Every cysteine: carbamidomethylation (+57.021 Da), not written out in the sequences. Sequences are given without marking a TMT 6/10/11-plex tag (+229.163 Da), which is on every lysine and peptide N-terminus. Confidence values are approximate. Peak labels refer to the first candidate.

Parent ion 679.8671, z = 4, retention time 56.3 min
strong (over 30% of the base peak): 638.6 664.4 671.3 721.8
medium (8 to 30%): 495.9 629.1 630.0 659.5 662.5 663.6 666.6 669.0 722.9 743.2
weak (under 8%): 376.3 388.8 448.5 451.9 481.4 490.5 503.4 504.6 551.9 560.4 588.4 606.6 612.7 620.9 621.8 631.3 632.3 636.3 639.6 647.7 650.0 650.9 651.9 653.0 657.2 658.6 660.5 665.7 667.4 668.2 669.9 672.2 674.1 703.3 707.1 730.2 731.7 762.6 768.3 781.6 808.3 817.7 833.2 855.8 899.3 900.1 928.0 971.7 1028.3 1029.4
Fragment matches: 376.3: y1; 490.5: y2; 495.9: b7²⁺; 638.6: y12²⁺; 662.5: y4; 721.8: b12²⁺
Proposed peptides:
1. RPAEPPLPSPAVPGGGSGSNN(+0.98)GNK (unlikely, 35%)

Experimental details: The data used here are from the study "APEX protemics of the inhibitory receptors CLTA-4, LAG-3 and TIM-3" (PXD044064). Species of origin: Mus musculus. For digestion, trypsin was used. Acquired on Orbitrap Fusion with CID. Fragments were measured at unit resolution, so match them within 0.5 m/z.